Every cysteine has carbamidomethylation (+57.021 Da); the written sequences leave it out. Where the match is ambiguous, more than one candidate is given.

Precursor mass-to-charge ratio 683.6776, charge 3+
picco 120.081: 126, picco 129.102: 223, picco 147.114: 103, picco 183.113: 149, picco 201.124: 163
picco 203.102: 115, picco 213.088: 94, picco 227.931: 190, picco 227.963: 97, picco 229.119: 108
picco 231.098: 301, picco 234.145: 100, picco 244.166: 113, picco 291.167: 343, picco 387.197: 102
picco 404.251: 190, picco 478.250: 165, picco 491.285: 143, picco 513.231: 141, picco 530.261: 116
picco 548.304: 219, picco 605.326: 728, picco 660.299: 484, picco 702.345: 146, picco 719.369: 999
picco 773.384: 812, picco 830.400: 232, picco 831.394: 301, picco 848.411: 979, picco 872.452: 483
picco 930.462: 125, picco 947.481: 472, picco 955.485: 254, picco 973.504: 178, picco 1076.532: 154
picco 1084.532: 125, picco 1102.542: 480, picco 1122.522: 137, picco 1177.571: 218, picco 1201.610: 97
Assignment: DKGPDFLVTEVENGGSLGSK
ID confidence: very high
Formula: C88H141N23O33 | Mass error: +2.3 ppm | Share of listed intensity explained: 91% | Backbone bonds with an ion: 15 of 19 | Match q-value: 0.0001 | Order not shown by the fragments: D1-D5
What each peak is: 120.081 [imm. F], 129.102 [y1-H2O], 147.114 [y1], 183.113 [internal VT-H2O], 201.124 [internal VT], 203.102 [internal TE-CO], 213.088 [internal PD], 229.119 [internal EV], 231.098 [internal TE], 234.145 [y2], 291.167 [y3], 387.197 [b7 2+], 404.251 [y4], 478.250 [b9-H2O 2+], 491.285 [y5], 513.231 [b5], 548.304 [y6], 605.326 [y7], 660.299 [b6], 702.345 [y8-NH3], 719.369 [y8], 773.384 [b7], 830.400 [y9-H2O], 848.411 [y9], 872.452 [b8], 930.462 [y10-NH3], 947.481 [y10], 955.485 [b9-H2O], 973.504 [b9], 1076.532 [y11], 1084.532 [b10-H2O], 1102.542 [b10], 1177.571 [y12], 1201.610 [b11]

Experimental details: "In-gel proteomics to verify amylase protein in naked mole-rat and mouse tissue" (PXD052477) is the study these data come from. Species listed for the study: Mus musculus and Heterocephalus glaber. Sample conditions: extract: in-gel tryptic digest. Protein cleavage by trypsin. Data were collected with HCD fragmentation on Orbitrap Exploris 480.